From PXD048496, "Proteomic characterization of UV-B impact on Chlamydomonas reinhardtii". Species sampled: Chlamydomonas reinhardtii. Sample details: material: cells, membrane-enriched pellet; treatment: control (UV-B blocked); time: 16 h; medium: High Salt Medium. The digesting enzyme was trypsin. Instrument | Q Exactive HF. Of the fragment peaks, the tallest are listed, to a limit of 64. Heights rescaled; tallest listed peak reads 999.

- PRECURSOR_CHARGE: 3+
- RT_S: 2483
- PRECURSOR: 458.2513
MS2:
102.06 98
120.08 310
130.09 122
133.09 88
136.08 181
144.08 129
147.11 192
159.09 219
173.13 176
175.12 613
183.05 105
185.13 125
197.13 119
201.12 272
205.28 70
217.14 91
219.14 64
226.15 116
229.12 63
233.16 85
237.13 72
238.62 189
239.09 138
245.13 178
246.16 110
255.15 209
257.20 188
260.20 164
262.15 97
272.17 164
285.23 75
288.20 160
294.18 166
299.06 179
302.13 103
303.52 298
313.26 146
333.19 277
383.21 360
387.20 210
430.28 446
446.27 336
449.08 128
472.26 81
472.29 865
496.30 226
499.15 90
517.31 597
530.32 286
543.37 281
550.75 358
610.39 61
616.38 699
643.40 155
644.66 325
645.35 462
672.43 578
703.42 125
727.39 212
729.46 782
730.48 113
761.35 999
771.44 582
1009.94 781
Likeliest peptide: ISGEQLEVAIASR (0.98)
Elemental formula: C58H101N17O21; Bond coverage: 7 of 12; Source protein: Uncharacterized protein (CHLRE_02g142800v5, A8J0Q8); Position in protein: 65-77; Order taken from the database: I1-S2, G3-E7
Assignments: 102.06 E immonium, 173.13 a2, 175.12 y1, 201.12 b2, 262.15 y2, 333.19 y3, 446.27 y4, 517.31 y5, 616.38 y6